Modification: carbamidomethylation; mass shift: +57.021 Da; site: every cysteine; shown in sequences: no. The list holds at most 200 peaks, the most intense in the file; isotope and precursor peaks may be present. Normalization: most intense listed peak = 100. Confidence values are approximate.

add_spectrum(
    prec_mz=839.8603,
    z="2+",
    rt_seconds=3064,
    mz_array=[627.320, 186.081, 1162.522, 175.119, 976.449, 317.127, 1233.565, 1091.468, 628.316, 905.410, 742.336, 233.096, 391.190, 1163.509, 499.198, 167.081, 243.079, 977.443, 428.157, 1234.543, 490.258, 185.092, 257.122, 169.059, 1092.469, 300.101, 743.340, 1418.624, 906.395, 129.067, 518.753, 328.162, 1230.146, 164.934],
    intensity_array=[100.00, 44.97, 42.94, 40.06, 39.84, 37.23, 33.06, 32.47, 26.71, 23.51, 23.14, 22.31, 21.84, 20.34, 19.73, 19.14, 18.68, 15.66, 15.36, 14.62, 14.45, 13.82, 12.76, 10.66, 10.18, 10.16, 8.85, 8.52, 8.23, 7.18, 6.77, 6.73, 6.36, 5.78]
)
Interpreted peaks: 627.320 y5+, 1162.522 y10+, 175.119 y1+, 976.449 y8+, 317.127 internal-MGQ, 1233.565 y11+, 1091.468 y9+, 905.410 y7+, 742.336 y6+, 233.096 a2+, 391.190 y3+, 499.198 b5-H2O+, 243.079 b2-H2O+, 428.157 b4-H2O+, 490.258 y4+, 257.122 internal-GQA, 1092.469 y9+ iso1, 300.101 b3-H2O+, 743.340 y6+ iso1, 1418.624 y13+, 328.162 internal-GQAA
Possible sequences: {"EMGQAADAYDHVTDR": "99%"}
Molecular formula: C68H103N21O27S
Intensity explained: 73%
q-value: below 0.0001
Protein: dTDP-glucose 4,6-dehydratase (cps2N, Q04MA3)
Protein positions: 270-284
Precursor neutral mass: 1677.706 Da
Residues whose order the peaks leave open: E1-M2, G3-Q4, T13-D14

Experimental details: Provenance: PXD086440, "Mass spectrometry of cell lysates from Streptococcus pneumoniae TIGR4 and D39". The study covers Streptococcus pneumoniae TIGR4 and Streptococcus pneumoniae D39. Cell lysates of Streptococcus pneumoniae strains TIGR4, a TIGR4 prp deletion mutant and D39 were fractionated by size-exclusion chromatography to identify an unknown protease. Protein bands from SDS-PAGE of the collected fractions were excised and identified by LC-MS/MS. Conditions of this sample: strain: D39; genotype: wild type; material: cell lysate; extract: size-exclusion fractions 4-5, >10 kDa, SDS-PAGE band. Proteolysis: trypsin. Run on Q Exactive HF.